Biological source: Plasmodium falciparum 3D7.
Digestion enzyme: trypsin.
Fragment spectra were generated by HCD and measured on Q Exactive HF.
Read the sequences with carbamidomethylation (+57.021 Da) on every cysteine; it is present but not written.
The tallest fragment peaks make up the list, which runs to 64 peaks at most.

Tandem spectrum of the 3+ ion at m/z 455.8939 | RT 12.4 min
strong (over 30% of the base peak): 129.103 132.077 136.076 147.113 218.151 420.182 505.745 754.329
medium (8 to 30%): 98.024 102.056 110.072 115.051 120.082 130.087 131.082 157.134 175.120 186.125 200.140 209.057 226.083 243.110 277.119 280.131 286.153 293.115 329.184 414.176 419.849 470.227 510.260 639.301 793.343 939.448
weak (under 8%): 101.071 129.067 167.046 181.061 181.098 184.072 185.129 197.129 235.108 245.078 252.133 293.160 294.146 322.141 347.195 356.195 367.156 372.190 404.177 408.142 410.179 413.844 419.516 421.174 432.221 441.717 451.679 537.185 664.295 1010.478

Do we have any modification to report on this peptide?
Modifications to report: none.

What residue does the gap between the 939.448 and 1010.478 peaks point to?
They sit 71.030 apart, and that matches alanine (A) (residue mass 71.037).

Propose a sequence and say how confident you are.
NQLAGKDEYEAK
Confidence: secure

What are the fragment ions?
| m/z | ion |
|---|---|
| 129.103 | y1-18 |
| 218.151 | y2 |
| 147.113 | y1 |
| 754.329 | y6 |
| 505.745 | y9^2+ |
| 136.076 | imm. Y |
| 130.087 | y1-17 |
| 226.083 | b2-17 |
| 470.227 | y8^2+ |
| 243.110 | b2 |
| 510.260 | y4 |
| 639.301 | y5 |
| 329.184 | y3-18 |
| 939.448 | y8 |
| 102.056 | imm. E |
| 200.140 | y2-18 |
| 347.195 | y3 |
| 101.071 | imm. Q |
| 441.717 | y7^2+ |
| 537.185 | DEYE internal |
| 1010.478 | y9 |
| 372.190 | AGKD internal |
| 408.142 | DEY internal |
| 356.195 | b3 |

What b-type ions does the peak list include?
b2 and b3.